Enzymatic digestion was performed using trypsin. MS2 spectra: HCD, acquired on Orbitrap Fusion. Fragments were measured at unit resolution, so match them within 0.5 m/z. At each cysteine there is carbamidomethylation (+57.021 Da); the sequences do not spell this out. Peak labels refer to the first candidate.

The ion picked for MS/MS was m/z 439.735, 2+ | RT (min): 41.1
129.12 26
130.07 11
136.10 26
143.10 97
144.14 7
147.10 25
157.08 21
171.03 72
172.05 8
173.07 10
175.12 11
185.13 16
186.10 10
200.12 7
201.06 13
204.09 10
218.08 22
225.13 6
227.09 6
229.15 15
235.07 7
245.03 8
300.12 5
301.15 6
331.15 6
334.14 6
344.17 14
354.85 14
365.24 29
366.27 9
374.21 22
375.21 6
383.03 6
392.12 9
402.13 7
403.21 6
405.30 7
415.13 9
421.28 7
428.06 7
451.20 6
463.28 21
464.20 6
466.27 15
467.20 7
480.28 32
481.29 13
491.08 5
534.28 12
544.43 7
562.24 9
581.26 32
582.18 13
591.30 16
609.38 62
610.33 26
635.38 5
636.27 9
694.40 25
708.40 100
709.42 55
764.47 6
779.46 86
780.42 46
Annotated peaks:
147.10  y1
218.08  y2
365.24  y3
480.28  y4
609.38  y5
708.40  y6
354.85  y6^2
779.46  y7
171.03  b2
129.12  y1-H2O
200.12  y2-H2O
463.28  y4-NH3
591.30  y5-H2O
143.10  a2
366.27  y3 M+1
464.20  y4-NH3 M+1
481.29  y4 M+1
610.33  y5 M+1
709.42  y6 M+1
780.42  y7 M+1
Leading candidate: VAVEDFAK
Estimated confidence: 99%
Alternatives: -
Formula: C40H63N9O13; Intensity explained: 63%; Cleavages seen: 7 of 7; Observed mass: 877.455 Da